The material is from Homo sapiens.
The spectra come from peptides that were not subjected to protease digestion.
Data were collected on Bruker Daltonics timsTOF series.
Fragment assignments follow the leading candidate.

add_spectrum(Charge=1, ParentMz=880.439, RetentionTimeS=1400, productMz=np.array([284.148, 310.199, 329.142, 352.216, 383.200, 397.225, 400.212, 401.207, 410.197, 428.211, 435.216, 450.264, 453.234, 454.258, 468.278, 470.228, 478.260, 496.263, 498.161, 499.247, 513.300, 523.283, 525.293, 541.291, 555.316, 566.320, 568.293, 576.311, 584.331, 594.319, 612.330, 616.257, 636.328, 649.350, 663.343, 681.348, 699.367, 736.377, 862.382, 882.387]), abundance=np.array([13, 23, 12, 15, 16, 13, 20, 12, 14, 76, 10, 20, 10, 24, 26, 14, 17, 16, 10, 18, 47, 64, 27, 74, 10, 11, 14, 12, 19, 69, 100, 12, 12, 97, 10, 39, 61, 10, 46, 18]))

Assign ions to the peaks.
453.234  y4
649.350  y6
736.377  y7
329.142  b4
428.211  b5
541.291  b6
612.330  b7
699.367  b8
435.216  y4-H2O
410.197  b5-H2O
523.283  b6-H2O
594.319  b7-H2O
681.348  b8-H2O
400.212  a5
513.300  a6
584.331  a7
468.278  internal-PVLAS

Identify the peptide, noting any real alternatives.
  SGSPVLASY 99%

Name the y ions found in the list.
y4, y6 and y7.